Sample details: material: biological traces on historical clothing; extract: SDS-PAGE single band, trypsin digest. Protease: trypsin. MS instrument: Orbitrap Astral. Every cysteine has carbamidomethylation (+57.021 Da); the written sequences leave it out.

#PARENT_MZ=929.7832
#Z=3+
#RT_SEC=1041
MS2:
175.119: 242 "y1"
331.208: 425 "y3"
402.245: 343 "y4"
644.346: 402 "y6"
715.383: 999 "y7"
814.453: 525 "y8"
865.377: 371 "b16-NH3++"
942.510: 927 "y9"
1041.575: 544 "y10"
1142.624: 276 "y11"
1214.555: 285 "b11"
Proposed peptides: {"EAVHTM(+15.99)NTSQVSSEQTVQVANQAGVR": "very likely"}
Modified residues: oxidation on M6 | Elemental formula: C112H187N37O44S | Theoretical neutral mass: 2786.3253 Da | Precursor mass error: +0.9 ppm | Share of listed intensity explained: 100% | Backbone bonds with an ion: 10 of 25 | Measured neutral mass: 2786.328 Da | Order taken from the database: E1-V11, S12-Q15, N21-Q22, G24-V25